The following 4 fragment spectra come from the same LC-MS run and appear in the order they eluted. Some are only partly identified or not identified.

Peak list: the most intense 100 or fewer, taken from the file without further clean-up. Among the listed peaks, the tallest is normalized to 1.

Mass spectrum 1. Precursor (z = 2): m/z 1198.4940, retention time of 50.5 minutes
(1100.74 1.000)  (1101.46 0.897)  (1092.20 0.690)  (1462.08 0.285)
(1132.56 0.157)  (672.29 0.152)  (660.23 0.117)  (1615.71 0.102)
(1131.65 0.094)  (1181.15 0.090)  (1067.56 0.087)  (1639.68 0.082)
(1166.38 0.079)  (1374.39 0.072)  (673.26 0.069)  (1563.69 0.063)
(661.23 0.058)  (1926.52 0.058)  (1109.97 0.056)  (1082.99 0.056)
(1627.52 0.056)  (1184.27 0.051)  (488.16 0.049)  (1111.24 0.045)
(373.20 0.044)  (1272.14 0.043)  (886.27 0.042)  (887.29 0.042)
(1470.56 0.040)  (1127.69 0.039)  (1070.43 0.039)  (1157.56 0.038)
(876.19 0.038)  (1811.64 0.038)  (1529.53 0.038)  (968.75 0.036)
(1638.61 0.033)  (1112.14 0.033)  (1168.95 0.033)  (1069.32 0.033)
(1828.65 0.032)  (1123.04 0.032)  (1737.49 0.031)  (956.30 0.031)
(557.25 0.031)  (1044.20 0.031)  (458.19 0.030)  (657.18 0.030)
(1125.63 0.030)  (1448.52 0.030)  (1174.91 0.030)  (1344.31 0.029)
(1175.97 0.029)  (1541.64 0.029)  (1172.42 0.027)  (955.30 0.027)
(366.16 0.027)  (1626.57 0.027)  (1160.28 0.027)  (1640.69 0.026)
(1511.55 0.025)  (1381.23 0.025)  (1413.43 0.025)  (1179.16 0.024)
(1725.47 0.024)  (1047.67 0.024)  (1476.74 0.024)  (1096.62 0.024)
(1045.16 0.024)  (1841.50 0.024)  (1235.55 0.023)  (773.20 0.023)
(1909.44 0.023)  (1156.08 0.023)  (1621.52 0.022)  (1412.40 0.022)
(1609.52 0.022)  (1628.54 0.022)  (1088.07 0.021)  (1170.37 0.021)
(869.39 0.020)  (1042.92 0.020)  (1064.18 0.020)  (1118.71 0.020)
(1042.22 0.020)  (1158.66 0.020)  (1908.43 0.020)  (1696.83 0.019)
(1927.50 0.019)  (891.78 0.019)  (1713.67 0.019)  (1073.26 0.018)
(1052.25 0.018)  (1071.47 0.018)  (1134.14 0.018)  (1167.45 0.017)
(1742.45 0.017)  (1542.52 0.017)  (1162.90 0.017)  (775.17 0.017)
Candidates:
#1 [+229.1629]-EVVDTLS[+79.9663]NGS[+79.9663]ETDGDDTPR, 45%
#2 [+229.1629]-EVVDTLS[+79.9663]NGSET[+79.9663]DGDDTPR, 30%
#3 [+229.1629]-EVVDTLSNGS[+79.9663]ET[+79.9663]DGDDTPR, 5%
#4 [+229.1629]-EVVDTLS[+79.9663]NGSETDGDDT[+79.9663]PR, 5%
#5 anything else, 15%
Too few site-determining ions to place the modification firmly.
Identified fragments (first sequence): 373.20 -> y3; 488.16 -> y4; 660.23 -> y6; 775.17 -> y7; 876.19 -> y8; 1172.42 -> y10; 458.19 -> b2; 557.25 -> b3; 672.29 -> b4; 1621.52 -> b12; 1131.65 -> y11-H3PO4; 1412.40 -> y13-H3PO4; 1626.57 -> y15-H3PO4; 955.30 -> b7-H3PO4; 1069.32 -> b8-H3PO4; 1374.39 -> b10-NH3; 1638.61 -> b13-H3PO4; 661.23 -> y6 isotope; 673.26 -> b4 isotope

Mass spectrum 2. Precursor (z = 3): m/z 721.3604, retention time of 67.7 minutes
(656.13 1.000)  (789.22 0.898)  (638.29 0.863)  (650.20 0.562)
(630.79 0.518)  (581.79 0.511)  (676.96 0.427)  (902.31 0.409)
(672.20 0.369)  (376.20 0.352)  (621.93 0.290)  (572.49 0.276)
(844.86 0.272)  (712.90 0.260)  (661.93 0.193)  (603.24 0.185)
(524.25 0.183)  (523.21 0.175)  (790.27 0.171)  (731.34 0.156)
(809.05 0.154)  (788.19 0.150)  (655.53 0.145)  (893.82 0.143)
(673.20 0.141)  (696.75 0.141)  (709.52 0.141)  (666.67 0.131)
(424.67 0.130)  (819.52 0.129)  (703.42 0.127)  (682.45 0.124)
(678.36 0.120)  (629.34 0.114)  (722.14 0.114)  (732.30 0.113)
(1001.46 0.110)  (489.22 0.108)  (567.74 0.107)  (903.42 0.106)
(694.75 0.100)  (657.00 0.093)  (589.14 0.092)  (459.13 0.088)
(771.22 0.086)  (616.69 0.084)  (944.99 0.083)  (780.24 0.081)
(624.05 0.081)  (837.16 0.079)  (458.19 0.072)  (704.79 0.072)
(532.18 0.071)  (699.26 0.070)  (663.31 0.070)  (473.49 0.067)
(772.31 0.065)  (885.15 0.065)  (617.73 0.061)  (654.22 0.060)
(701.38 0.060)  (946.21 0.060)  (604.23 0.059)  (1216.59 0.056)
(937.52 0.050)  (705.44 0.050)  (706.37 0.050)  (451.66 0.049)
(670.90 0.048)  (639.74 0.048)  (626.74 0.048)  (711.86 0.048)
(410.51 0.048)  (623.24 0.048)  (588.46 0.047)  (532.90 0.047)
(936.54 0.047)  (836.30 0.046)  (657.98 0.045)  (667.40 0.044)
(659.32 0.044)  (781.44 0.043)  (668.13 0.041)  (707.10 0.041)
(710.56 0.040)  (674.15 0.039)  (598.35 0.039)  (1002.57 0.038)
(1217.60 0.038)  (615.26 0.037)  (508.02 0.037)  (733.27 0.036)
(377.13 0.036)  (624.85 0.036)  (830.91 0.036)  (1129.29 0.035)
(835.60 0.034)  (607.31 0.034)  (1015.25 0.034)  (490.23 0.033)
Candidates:
#1 [+229.1629]-S[+79.9663]RS[+79.9663]PESQVIGENIK[+229.1629], 95%
Bonds covered: 7 of 13
Identified fragments: 376.20 -> y1; 489.22 -> y2; 603.24 -> y3; 789.22 -> y5; 902.31 -> y6; 1001.46 -> y7; 1216.59 -> y9; 630.79 -> b8^2+; 780.24 -> b11^2+; 837.16 -> b12^2+; 893.82 -> b13^2+; 712.90 -> y11-H2O^2+; 424.67 -> b5-H3PO4^2+; 1015.25 -> b6-H2O; 532.18 -> b7-H3PO4^2+; 638.29 -> b9-H3PO4^2+; 678.36 -> b9-H2O^2+; 666.67 -> b10-H3PO4^2+; 731.34 -> b11-H3PO4^2+; 788.19 -> b12-H3PO4^2+; 844.86 -> b13-H3PO4^2+; 771.22 -> y5-H2O or b11-H2O^2+; 377.13 -> y1 isotope; 490.23 -> y2 isotope; 604.23 -> y3 isotope; 790.27 -> y5 isotope; 903.42 -> y6 isotope; 1002.57 -> y7 isotope; 1217.60 -> y9 isotope

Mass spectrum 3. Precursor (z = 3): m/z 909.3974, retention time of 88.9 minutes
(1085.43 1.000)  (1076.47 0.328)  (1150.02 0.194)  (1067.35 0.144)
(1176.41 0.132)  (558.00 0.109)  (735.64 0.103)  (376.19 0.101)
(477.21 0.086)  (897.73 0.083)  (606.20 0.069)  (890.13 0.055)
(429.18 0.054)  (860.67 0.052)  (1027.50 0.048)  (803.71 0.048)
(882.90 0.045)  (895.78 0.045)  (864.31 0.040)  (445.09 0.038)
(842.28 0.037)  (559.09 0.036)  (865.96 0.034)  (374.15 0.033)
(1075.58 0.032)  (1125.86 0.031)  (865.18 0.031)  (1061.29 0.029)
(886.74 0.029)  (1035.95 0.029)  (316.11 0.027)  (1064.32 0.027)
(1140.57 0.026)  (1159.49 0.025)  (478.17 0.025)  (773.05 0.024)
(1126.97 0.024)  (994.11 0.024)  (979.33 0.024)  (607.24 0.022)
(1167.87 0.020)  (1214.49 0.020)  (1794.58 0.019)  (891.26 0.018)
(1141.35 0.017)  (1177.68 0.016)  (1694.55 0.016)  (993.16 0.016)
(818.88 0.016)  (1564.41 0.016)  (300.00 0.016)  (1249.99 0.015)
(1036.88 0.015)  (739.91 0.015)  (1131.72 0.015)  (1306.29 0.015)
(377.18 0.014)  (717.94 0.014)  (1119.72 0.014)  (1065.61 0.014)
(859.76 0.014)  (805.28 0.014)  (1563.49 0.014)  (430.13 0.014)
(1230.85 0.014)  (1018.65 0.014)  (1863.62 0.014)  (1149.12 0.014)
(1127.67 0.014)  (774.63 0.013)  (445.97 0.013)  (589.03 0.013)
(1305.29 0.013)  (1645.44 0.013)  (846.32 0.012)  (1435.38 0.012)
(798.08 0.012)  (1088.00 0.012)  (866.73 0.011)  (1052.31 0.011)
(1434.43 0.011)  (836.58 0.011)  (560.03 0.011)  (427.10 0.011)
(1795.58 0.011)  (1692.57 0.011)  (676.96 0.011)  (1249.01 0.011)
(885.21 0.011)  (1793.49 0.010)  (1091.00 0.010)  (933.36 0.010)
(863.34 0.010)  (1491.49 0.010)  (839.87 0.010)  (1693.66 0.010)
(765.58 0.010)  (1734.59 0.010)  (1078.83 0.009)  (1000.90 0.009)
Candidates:
#1 [+42.0106]-AADEEPDS[+79.9663]PSGALQTAAEEEETK[+229.1629], 90%
#2 [+42.0106]-AADEEPDSPS[+79.9663]GALQTAAEEEETK[+229.1629], 10%
Too few site-determining ions to place the modification firmly.
Bonds covered: 11 of 22
Identified fragments (first sequence): 376.19 -> y1; 477.21 -> y2; 606.20 -> y3; 735.64 -> y4; 864.31 -> y5; 1064.32 -> y7; 803.71 -> y13^2+; 895.78 -> y15^2+; 979.33 -> y16^2+; 1085.43 -> y18^2+; 429.18 -> b4; 558.00 -> b5; 1176.41 -> b22^2+; 1027.50 -> y17-H2O^2+; 1035.95 -> y18-H3PO4^2+; 1140.57 -> y19-H2O^2+; 882.90 -> b18-H3PO4^2+; 1076.47 -> b21-H3PO4^2+; 377.18 -> y1 isotope; 430.13 -> b4 isotope; 478.17 -> y2 isotope; 559.09 -> b5 isotope; 607.24 -> y3 isotope

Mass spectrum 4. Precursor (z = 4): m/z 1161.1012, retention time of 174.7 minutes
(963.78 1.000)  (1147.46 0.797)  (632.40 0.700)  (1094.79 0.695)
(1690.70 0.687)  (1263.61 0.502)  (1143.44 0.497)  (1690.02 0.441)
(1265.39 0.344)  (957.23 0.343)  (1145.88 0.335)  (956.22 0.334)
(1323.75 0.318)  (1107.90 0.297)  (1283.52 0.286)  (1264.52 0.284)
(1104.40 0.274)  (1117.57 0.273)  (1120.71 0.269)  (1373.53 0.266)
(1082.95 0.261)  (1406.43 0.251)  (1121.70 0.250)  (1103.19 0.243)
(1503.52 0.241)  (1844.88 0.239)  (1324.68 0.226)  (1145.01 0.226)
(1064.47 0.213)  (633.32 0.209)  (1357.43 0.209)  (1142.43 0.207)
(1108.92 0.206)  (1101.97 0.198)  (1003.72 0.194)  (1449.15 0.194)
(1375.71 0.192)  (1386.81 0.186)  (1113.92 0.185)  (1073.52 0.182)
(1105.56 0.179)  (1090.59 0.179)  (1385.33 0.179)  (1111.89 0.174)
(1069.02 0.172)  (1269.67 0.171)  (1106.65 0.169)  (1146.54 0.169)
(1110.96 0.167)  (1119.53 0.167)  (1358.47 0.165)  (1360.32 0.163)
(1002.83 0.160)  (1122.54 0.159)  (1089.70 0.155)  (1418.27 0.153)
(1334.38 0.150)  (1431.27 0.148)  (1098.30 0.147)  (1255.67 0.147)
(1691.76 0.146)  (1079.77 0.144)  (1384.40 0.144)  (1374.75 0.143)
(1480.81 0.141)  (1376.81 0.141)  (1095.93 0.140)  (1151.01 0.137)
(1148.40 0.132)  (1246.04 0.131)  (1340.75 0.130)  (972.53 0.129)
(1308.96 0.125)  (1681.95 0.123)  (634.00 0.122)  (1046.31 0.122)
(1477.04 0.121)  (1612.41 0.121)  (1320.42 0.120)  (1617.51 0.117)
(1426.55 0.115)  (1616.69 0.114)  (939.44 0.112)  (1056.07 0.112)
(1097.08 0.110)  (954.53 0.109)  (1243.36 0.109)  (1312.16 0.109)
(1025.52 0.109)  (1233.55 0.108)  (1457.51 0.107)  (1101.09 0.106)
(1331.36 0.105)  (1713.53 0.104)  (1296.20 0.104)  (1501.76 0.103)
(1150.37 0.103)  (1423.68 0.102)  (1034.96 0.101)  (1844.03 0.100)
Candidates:
#1 [+229.1629]-FTSSQTQS[+79.9663]PTPPK[+229.1629]PPSPSFELGLS[+79.9663]NFPPLPGAAGNLK[+229.1629], 10%
#2 [+229.1629]-FTSSQTQS[+79.9663]PTPPK[+229.1629]PPS[+79.9663]PSFELGLSNFPPLPGAAGNLK[+229.1629], 10%
#3 [+229.1629]-FTSSQTQS[+79.9663]PT[+79.9663]PPK[+229.1629]PPSPSFELGLSNFPPLPGAAGNLK[+229.1629], 10%
#4 [+229.1629]-FTS[+79.9663]SQTQS[+79.9663]PTPPK[+229.1629]PPSPSFELGLSNFPPLPGAAGNLK[+229.1629], 5%
#5 anything else, 65%
Too few site-determining ions to place the modification firmly.
Identified fragments (first sequence): 1263.61 -> y11; 632.40 -> y11^2+; 963.78 -> b13^2+; 1269.67 -> b19^2+; 1334.38 -> b20^2+; 1690.02 -> b26^2+; 1147.46 -> b18-H3PO4^2+; 1264.52 -> y11 isotope

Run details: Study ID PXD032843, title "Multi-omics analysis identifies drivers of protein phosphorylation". Biological source: Mus musculus. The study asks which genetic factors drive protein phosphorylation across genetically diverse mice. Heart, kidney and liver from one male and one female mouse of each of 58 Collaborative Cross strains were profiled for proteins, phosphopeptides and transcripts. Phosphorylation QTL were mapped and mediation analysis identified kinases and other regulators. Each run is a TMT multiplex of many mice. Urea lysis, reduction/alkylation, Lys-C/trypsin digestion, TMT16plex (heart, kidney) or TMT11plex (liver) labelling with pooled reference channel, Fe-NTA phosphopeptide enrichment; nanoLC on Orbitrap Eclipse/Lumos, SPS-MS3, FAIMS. Sample conditions: strain: Collaborative Cross strains (mixed in multiplex); material: liver; treatment: fasted 6 hours; extract: Fe-NTA phosphopeptide enrichment; multiplexed samples: male and female mice of 58 Collaborative Cross strains plus pooled reference. Proteolysis: trypsin. The fragmentation method was CID. MS2 resolution: low (0.5 m/z tolerance).